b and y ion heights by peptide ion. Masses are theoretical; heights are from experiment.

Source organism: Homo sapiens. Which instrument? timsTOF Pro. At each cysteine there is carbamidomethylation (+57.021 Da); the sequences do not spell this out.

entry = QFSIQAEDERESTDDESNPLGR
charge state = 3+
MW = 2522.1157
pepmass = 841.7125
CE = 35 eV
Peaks
* 276.134 772 b2
* 363.166 625 b3
* 442.277 404 y4
* 476.250 360 b4
* 556.320 625 y5
* 604.309 640 b5
* 643.352 404 y6
* 667.305 603 b11²⁺
* 738.340 706 y13²⁺
* 772.395 338 y7
* 802.861 478 y14²⁺
* 818.858 551 b14²⁺
* 860.374 463 y15²⁺
* 887.422 721 y8
* 924.896 412 y16²⁺
* 960.414 1000 y17²⁺
* 1024.444 669 y18²⁺
* 1080.986 706 y19²⁺
* 1103.496 235 y10
* 1124.502 801 y20²⁺

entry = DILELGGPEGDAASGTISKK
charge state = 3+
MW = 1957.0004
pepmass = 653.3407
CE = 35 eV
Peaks
* 229.118 489 b2
* 275.208 1000 y2
* 471.245 213 b4
* 475.324 229 y4
* 517.777 575 y11²⁺
* 630.825 420 y13²⁺
* 633.393 351 y6
* 659.336 606 y14²⁺
* 687.847 511 y15²⁺
* 720.425 458 y7
* 744.389 207 y16²⁺
* 791.462 399 y8
* 808.910 495 y17²⁺
* 862.499 154 y9
* 865.452 436 y18²⁺
* 906.455 303 b19²⁺
* 977.526 287 y10
* 1034.548 521 y11
* 1163.590 261 y12

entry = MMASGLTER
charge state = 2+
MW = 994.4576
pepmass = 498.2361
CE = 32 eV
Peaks
* 304.162 141 y2
* 334.125 301 b3
* 518.293 212 y4
* 575.315 67 y5
* 662.347 238 y6
* 733.384 1000 y7
* 864.424 136 y8

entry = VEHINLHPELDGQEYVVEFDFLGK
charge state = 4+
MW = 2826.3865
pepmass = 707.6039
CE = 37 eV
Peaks
* 366.177 861 b3
* 422.227 871 b7²⁺
* 464.287 481 y4
* 479.261 648 b4
* 579.314 593 y5
* 591.817 1000 b10²⁺
* 649.330 648 b11²⁺
* 726.382 565 y6
* 741.870 269 b13²⁺
* 806.392 954 b14²⁺
* 843.447 815 b7
* 855.425 481 y7
* 954.493 546 y8
* 1053.562 556 y9
* 1354.675 583 b12

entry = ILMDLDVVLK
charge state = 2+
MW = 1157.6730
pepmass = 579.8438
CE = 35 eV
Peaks
* 260.197 1000 y2
* 359.265 599 y3
* 458.334 352 y4
* 473.243 451 b4
* 686.445 148 y6
* 801.472 542 y7
* 932.512 437 y8
* 1045.596 521 y9

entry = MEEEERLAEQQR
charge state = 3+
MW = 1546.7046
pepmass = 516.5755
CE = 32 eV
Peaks
* 431.236 1000 y3
* 560.279 590 y4
* 579.797 803 y9²⁺
* 631.316 829 y5
* 644.318 837 y10²⁺
* 708.839 983 y11²⁺

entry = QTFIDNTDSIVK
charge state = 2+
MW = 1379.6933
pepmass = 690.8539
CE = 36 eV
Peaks
* 246.181 506 y2
* 377.182 238 b3
* 446.297 550 y4
* 662.372 363 y6
* 776.415 400 y7
* 820.384 231 b7
* 891.442 1000 y8
* 1004.526 825 y9
* 1135.527 381 b10
* 1151.594 275 y10

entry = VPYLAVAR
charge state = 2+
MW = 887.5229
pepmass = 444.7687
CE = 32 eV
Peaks
* 345.224 243 y3
* 360.192 265 b3
* 416.262 376 y4
* 529.346 1000 y5
* 692.409 602 y6
* 789.462 282 y7

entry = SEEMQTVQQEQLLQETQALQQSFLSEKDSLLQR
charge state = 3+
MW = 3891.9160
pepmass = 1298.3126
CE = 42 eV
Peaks
* 346.124 744 b3
* 416.262 576 y3
* 605.224 896 b5
* 668.367 520 y11²⁺
* 805.340 464 b7
* 839.942 920 y14²⁺
* 896.484 528 y15²⁺
* 933.398 528 b8
* 1061.457 1000 b9
* 1075.574 416 y9
* 1352.219 432 y23²⁺
* 1544.799 240 y26²⁺

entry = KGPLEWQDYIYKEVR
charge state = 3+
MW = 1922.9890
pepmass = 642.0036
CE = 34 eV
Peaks
* 396.261 411 b4
* 403.230 982 y3
* 525.303 1000 b5
* 531.325 777 y4
* 694.388 857 y5
* 711.382 643 b6
* 807.472 634 y6
* 898.454 696 y14²⁺
* 954.468 714 b8
* 970.536 464 y7
* 1085.563 821 y8
* 1117.531 384 b9
* 1213.621 527 y9

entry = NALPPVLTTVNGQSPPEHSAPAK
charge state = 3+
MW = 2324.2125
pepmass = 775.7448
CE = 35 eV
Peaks
* 299.171 591 b3
* 315.203 472 y3
* 386.240 591 y4
* 467.243 1000 y9²⁺
* 473.272 145 y5
* 592.345 434 b6
* 610.331 340 y6
* 836.426 308 y8
* 867.444 447 y17²⁺
* 933.479 421 y9
* 1014.031 365 y20²⁺
* 1020.511 327 y10
* 1392.748 365 b14

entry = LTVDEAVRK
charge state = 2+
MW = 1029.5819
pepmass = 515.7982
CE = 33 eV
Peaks
* 429.234 377 b4
* 473.319 85 y4
* 602.362 954 y5
* 717.389 861 y6
* 728.383 292 b7
* 816.457 1000 y7
* 917.505 777 y8

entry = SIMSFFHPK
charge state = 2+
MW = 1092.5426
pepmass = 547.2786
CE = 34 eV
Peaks
* 244.166 529 y2
* 332.164 291 b3
* 528.293 386 y4
* 675.361 354 y5
* 762.393 1000 y6
* 893.434 365 y7
* 1006.518 48 y8